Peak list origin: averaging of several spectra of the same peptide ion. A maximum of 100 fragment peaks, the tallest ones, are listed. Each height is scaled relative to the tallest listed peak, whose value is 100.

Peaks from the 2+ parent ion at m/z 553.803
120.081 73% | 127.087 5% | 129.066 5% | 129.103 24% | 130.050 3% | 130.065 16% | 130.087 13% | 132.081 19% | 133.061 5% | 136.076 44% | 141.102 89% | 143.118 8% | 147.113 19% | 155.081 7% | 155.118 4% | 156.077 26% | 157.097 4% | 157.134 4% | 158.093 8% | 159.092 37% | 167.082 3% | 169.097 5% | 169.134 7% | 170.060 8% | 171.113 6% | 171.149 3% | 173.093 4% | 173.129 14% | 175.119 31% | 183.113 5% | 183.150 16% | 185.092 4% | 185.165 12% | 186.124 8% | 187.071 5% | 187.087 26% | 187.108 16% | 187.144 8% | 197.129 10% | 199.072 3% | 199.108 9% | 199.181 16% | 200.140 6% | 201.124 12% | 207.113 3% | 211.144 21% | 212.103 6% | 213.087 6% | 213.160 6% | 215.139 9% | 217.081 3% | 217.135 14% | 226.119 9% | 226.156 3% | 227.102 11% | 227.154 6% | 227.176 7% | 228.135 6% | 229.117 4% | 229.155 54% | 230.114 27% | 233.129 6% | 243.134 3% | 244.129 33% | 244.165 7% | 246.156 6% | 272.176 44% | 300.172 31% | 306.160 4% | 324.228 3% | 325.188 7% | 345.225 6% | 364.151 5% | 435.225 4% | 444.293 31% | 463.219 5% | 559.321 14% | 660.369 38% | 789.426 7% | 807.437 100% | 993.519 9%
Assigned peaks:
120.081  imm(F)
158.093  y1-NH3
159.092  imm(W)
175.119  y1
246.156  y2
272.176  a2
300.172  b2
345.225  y3
364.151  FTD internal
444.293  y4
463.219  FTDV internal
559.321  y5
660.369  y6
789.426  y7-H2O
807.437  y7
993.519  y8
Peptide: LWFTDVVAR, probability 99%
PTMs: none
Share of listed intensity explained: 37%
Stretches of unproven order: none

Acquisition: Species sampled: Escherichia coli. For these spectra the fragmentation method was HCD.